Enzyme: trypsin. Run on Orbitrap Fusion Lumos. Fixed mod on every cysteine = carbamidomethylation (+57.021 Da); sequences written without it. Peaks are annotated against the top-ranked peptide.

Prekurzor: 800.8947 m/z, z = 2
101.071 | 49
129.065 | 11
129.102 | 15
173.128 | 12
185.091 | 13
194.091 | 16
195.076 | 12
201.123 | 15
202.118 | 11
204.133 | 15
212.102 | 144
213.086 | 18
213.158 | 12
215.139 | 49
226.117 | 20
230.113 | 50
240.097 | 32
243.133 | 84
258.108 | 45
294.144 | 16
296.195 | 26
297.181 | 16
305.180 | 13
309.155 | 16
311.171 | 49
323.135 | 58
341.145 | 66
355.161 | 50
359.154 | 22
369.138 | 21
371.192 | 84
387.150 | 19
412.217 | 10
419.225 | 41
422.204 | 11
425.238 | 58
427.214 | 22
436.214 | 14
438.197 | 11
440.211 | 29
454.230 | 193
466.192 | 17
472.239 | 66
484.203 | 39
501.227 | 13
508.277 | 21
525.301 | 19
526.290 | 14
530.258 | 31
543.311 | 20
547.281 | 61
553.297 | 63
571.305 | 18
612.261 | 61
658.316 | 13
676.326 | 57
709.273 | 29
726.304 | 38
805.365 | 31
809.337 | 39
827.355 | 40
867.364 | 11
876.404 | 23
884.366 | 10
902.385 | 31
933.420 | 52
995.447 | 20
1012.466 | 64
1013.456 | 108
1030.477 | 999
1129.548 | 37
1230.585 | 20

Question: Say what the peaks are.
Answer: y10+ = 1030.477; b4-H2O+ = 454.230; internal-QT-H2O = 212.102; y10-NH3+ = 1013.456; b3+ = 371.192; b2+ = 243.133; internal-EQT-H2O = 341.145; b4+ = 472.239; y10-H2O+ = 1012.466; b5-H2O+ = 553.297; y5+ = 547.281; internal-PGAEEQ = 612.261; y6+ = 676.326; y9+ = 933.420; internal-PGAE = 355.161; internal-QT = 230.113; immonium Q = 101.071; a2+ = 215.139; internal-EQ = 258.108; y4+ = 419.225; internal-PGAEE = 484.203; y11+ = 1129.548; internal-EQ-H2O = 240.097; y5-NH3+ = 530.258; y7+ = 805.365; y8+ = 876.404; internal-EQT = 359.154; internal-EEQ-H2O = 369.138; a5+ = 543.311; internal-PGA = 226.117; y12+ = 1230.585; internal-EEQ = 387.150; b5+ = 571.305; y1-H2O+ = 129.102; y2+ = 204.133; internal-TV = 201.123; y3+ = 305.180; y6-H2O+ = 658.316; internal-TV-CO = 173.128; internal-QT-CO = 202.118; internal-GA = 129.065

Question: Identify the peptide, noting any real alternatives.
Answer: {"LEQTVPGAEEQNTGK": 0.99}

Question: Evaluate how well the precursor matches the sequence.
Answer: Theoretical m/z = 800.8943, thus error = +0.5 ppm.